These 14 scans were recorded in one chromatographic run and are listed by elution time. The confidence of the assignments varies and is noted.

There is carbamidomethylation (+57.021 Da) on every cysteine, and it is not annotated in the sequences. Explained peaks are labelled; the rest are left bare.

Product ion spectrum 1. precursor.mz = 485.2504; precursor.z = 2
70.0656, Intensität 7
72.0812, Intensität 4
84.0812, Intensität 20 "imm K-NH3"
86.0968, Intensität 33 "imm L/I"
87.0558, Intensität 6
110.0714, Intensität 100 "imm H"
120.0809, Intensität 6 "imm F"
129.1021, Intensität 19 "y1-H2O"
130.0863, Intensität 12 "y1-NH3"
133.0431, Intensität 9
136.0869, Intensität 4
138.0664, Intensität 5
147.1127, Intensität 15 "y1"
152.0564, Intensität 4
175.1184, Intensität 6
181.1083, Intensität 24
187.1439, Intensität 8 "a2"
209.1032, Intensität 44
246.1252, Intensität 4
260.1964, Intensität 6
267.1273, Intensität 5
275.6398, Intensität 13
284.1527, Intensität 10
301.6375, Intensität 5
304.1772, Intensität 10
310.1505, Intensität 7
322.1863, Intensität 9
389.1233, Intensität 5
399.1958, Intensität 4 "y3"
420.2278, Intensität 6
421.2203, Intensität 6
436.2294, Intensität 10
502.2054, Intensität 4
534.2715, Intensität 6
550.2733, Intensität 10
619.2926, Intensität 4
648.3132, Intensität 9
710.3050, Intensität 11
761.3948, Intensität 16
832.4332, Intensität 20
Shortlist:
1. LTFAHHDK selected as M+1: 20%
2. HDQSELLK: 5%

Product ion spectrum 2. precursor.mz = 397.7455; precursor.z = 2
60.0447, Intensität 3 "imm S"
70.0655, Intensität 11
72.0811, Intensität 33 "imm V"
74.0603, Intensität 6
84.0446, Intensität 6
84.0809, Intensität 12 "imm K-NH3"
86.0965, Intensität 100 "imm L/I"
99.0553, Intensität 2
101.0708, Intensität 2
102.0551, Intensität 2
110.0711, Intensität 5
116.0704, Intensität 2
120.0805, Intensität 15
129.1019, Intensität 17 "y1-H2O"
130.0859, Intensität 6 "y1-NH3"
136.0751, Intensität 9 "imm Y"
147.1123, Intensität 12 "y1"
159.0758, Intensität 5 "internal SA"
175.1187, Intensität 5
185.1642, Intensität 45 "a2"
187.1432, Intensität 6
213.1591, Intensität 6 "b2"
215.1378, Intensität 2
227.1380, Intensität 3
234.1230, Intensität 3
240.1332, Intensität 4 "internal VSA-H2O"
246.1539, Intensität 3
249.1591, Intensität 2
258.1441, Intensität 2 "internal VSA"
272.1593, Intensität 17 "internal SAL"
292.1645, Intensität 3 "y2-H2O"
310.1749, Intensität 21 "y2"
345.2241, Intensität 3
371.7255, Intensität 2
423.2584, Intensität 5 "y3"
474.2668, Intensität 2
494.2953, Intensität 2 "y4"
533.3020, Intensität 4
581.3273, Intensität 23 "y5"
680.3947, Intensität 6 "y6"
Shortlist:
1. LVSALYK selected as M+1: 99%

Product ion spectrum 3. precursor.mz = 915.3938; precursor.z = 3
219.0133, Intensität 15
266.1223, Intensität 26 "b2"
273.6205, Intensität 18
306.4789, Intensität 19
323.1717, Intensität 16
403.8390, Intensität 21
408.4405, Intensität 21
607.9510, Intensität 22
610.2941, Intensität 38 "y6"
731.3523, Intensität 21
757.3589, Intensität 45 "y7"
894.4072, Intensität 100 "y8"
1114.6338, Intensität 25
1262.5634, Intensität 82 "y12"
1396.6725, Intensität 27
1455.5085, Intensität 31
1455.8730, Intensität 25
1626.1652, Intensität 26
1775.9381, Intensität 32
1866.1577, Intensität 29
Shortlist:
1. HQDNEDSDNKN(deam)ALSSGHHFSGSFGR: 20%
2. HQDN(deam)EDSDNKNALSSGHHFSGSFGR: 20%
3. HQDNEDSDN(deam)KNALSSGHHFSGSFGR: 15%

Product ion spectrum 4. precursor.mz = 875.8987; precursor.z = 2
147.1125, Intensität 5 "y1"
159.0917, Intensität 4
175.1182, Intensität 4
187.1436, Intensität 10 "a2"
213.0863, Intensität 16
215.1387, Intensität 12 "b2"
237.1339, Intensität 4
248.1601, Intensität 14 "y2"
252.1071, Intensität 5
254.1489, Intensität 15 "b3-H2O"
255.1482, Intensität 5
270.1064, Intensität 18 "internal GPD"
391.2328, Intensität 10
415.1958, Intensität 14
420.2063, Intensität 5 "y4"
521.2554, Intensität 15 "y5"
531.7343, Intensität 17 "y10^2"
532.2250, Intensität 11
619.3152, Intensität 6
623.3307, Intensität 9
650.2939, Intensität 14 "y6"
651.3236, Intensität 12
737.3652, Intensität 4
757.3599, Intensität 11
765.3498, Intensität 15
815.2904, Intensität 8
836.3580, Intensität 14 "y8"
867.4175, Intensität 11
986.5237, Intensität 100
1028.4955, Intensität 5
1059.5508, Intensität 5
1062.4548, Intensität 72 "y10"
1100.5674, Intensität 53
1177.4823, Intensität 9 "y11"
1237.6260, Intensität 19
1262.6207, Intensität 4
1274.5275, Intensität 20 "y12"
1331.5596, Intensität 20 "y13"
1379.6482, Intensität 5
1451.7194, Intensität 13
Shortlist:
1. ITGFGPDPEADETGDTK selected as M+1: 99%

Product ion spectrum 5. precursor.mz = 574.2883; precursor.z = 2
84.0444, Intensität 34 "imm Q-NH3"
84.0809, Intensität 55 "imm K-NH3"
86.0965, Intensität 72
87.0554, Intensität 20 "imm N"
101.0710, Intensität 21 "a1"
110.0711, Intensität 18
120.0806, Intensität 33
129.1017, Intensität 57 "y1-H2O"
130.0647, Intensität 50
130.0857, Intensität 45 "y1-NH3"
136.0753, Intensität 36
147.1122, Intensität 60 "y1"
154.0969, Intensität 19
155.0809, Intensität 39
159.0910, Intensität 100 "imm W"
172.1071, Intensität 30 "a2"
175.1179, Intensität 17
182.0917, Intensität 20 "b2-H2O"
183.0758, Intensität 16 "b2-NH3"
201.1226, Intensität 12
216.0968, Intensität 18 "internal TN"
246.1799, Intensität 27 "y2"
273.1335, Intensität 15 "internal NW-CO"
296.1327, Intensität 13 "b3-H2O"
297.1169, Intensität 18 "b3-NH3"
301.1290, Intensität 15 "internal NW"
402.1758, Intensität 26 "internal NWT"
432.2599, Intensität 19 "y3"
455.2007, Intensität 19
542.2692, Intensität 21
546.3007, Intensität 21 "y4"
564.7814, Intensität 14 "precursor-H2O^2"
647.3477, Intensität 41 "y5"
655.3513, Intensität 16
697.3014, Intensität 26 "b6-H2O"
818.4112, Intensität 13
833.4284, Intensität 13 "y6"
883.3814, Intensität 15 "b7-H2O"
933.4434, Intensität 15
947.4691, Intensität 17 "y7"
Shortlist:
1. QANWTNWVK selected as M+1: 99%

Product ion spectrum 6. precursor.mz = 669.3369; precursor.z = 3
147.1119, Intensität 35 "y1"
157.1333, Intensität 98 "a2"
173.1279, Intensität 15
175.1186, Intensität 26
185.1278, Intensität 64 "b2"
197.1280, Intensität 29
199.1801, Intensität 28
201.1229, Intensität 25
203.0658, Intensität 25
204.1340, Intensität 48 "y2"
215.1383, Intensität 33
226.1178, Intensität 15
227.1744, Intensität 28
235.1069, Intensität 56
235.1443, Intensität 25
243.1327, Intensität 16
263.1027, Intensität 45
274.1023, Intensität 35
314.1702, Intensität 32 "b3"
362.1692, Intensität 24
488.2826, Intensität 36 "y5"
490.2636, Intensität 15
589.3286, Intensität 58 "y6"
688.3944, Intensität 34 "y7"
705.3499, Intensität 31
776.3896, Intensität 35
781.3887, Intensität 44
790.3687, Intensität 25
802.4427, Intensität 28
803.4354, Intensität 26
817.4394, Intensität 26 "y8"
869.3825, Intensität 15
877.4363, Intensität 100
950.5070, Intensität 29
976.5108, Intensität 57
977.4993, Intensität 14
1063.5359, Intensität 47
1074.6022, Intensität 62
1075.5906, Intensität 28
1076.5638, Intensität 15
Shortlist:
1. ALEIGSDKDGAMEVTGNLGK selected as M+1: 90%

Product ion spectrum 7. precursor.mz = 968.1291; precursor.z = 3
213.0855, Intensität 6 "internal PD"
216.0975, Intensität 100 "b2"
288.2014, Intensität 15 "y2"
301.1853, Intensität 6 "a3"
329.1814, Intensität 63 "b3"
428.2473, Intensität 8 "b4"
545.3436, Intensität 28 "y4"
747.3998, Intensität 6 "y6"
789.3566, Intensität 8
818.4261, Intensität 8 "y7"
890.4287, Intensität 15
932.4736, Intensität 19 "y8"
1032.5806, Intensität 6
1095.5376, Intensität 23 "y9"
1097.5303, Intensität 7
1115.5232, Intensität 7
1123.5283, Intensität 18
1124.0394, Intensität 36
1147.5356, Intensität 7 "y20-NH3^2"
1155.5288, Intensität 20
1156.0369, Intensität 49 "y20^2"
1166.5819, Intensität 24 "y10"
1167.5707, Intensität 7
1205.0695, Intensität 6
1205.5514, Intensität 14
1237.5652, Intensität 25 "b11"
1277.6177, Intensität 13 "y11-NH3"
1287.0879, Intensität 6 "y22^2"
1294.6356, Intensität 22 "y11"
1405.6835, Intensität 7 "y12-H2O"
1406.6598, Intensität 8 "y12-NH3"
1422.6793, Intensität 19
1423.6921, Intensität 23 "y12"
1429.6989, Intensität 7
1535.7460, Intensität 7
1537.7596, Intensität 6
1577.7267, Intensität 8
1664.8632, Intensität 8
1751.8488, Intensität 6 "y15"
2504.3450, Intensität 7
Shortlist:
1. TNIVYPDEM(ox)ASQLQ(deam)QAYNASDKEIR selected as M+1: 50%
2. TNIVYPDEM(ox)ASQ(deam)LQQAYNASDKEIR selected as M+1: 35%

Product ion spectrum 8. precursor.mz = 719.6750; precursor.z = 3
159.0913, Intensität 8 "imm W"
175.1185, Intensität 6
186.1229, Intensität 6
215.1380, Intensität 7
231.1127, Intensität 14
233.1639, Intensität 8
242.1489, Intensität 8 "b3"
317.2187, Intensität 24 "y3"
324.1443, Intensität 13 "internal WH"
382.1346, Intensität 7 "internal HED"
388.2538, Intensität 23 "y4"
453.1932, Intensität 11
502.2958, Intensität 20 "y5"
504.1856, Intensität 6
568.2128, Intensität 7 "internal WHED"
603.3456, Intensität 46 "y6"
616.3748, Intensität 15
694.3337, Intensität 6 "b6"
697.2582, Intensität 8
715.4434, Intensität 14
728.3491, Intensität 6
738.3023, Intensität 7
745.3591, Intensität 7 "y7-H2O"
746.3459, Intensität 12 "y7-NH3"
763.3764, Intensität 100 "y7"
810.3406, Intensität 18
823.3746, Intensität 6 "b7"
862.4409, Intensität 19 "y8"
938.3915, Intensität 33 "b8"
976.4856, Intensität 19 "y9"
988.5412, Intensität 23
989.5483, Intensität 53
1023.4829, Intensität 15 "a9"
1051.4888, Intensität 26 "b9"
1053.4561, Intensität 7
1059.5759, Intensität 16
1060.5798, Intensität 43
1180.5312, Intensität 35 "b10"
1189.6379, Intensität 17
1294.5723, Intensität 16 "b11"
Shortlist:
1. AGLEWHEDLENVCTNAGLK selected as M+1: 99%

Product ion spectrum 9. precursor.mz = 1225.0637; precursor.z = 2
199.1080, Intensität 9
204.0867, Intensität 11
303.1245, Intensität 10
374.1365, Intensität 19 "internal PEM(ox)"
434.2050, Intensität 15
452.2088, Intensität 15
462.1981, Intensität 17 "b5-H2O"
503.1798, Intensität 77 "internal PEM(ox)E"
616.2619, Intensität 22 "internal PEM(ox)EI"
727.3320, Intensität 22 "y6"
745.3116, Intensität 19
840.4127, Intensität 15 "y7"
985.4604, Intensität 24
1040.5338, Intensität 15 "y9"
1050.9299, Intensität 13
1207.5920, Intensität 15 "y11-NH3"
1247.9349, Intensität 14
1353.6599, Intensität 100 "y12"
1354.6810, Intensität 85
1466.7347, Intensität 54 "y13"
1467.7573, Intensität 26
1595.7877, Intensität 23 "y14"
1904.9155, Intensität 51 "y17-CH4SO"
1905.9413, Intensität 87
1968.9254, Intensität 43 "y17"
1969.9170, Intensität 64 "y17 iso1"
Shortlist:
1. GTGTYPEM(ox)EIEPSSLLSSSYQR selected as M+1: 90%

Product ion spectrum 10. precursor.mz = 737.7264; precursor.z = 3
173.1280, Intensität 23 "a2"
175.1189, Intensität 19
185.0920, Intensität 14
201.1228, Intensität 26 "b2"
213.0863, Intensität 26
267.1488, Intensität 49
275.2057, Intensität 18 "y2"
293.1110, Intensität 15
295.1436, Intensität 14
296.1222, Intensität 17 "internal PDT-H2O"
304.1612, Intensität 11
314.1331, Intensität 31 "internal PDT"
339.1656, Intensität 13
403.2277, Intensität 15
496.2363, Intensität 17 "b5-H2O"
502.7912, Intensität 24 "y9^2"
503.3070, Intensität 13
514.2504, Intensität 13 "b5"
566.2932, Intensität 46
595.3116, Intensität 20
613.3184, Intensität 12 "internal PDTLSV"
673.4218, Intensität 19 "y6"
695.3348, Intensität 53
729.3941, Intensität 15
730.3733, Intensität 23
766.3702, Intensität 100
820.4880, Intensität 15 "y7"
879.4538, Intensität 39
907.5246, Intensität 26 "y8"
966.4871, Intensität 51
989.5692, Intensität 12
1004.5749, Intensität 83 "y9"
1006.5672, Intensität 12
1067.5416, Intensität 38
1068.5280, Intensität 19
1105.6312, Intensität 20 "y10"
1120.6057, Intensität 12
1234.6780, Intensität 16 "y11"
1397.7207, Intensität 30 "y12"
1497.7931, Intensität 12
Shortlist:
1. ISPDTLSVYETPSFGLLDKK selected as M+1: 99%

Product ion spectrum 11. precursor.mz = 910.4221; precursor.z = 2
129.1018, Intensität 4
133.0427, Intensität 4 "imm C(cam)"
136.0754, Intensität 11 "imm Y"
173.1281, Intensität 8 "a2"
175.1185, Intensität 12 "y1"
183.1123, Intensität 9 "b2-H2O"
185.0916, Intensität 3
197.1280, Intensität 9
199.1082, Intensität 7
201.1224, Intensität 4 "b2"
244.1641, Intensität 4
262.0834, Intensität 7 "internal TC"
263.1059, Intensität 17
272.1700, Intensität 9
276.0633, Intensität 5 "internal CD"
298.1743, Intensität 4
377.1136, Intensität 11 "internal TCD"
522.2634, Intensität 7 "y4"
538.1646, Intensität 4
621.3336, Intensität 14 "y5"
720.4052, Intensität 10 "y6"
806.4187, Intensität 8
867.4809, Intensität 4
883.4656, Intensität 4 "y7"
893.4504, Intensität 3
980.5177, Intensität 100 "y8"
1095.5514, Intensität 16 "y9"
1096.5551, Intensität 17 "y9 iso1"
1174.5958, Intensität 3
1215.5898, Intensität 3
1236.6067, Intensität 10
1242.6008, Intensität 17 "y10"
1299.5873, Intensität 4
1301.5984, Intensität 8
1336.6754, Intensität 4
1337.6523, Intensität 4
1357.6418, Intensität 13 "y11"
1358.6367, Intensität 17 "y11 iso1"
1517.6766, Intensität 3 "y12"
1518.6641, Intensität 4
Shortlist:
1. VTTCDFDPYVVEFAR selected as M+1: 99%

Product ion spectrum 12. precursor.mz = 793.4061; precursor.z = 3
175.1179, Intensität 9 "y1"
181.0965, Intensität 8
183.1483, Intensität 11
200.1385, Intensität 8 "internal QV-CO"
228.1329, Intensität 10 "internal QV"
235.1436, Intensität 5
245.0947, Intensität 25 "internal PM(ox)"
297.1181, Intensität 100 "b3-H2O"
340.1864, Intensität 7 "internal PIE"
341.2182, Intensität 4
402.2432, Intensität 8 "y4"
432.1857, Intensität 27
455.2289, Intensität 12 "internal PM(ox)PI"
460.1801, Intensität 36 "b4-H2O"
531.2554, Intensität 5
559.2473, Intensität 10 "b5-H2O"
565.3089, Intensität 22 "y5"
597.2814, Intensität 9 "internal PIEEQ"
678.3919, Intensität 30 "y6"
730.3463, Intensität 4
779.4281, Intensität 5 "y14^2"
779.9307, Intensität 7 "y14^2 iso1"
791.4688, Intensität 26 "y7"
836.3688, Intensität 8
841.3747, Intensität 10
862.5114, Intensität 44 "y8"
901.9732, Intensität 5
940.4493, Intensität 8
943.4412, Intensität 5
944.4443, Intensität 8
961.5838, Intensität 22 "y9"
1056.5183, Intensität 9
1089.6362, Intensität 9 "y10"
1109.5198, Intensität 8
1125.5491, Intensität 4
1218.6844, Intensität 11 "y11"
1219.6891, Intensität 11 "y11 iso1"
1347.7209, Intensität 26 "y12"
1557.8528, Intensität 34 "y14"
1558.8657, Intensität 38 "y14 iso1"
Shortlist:
1. Q(deam)GQYVPM(ox)PIEEQVAIIYAGVR: 85%
2. QGQ(deam)YVPM(ox)PIEEQVAIIYAGVR: 5%

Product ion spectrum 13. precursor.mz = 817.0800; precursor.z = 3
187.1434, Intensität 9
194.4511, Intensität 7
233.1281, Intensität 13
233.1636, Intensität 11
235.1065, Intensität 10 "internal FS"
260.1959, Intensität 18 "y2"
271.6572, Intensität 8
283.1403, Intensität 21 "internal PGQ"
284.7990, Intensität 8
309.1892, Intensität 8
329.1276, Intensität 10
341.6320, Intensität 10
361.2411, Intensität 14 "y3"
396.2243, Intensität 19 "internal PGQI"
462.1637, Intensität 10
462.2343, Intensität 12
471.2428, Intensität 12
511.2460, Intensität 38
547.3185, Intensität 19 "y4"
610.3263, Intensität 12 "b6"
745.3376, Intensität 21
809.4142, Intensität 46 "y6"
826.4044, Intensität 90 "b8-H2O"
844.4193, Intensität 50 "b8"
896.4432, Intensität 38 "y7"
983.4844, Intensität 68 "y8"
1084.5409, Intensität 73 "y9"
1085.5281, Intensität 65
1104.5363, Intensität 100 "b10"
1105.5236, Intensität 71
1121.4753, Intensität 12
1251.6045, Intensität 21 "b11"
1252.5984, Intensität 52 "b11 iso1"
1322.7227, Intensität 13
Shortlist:
1. VPGQIDFSPYFLTSSFDWTIK selected as M+1: 99%

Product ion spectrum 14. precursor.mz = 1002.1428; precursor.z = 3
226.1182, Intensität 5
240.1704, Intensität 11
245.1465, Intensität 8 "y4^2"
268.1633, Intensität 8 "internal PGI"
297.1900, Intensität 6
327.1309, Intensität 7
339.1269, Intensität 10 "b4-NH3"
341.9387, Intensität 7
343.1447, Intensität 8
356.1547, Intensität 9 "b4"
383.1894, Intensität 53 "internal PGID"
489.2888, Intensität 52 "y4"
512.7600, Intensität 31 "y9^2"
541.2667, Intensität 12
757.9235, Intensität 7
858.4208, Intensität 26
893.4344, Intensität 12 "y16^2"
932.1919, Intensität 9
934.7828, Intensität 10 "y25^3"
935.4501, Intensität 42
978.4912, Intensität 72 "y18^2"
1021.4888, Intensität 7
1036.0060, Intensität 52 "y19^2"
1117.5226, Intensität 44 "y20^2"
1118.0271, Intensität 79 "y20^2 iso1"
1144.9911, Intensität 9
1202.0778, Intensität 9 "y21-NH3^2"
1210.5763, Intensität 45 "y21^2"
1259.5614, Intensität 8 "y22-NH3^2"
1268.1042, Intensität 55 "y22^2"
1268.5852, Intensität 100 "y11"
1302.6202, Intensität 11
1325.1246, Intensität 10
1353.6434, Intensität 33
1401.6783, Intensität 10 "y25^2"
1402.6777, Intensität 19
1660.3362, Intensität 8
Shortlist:
1. SNPGIDWYDGLAGYLLEDVYSADGTRR selected as M+1: 90%

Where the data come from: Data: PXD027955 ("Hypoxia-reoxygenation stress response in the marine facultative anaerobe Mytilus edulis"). The sample is from Mytilus edulis. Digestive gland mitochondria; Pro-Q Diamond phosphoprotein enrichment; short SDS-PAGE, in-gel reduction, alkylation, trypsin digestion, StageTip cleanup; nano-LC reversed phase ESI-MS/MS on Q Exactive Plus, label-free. Experimental condition: material: digestive gland mitochondria; extract: phosphoprotein enrichment; treatment: normoxic control. Digestion: trypsin.